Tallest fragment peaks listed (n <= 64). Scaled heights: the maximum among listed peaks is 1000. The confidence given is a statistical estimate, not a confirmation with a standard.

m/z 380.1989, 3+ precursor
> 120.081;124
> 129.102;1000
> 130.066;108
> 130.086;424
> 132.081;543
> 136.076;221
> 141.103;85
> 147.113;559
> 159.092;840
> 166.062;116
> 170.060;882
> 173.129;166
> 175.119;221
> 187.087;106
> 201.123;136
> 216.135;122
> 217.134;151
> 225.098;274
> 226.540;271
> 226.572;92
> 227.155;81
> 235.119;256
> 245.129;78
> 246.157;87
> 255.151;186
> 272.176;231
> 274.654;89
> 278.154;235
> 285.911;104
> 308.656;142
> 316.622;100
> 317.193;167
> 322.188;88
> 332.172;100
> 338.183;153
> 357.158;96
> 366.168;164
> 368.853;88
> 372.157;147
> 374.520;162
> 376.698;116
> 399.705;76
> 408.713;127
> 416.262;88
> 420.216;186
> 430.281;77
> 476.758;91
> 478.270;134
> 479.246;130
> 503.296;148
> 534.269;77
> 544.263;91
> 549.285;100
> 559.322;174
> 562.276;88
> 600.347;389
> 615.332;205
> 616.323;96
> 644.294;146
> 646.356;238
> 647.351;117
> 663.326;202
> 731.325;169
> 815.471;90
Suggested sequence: WISHHSLMK
Estimated confidence: almost certain
Mods: none
Theoretical neutral mass: 1137.5753 Da
Precursor error: -0.4 ppm
Intensity explained: 35%
Cleavages seen: 7 of 8
Protein: NADP-dependent oxidoreductase domain-containing protein (FOMPIDRAFT_1124669, S8FCD8)
Stretches of unproven order: S6-L7
Labelled peaks:
129.10	y(1)-H2O
130.09	y(1)-NH3
147.11	y(1)
159.09	immonium W
272.18	a(2)
278.15	y(2)
338.18	internal-ISH
374.52	precursor-NH3^3+
376.70	y(6)^2+
420.22	y(7)^2+
476.76	y(8)^2+
478.27	y(4)
615.33	y(5)

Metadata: The sample analysed here came from Fomitopsis pinicola. Digestion was done with trypsin. The instrument in this experiment was Orbitrap Exploris 480.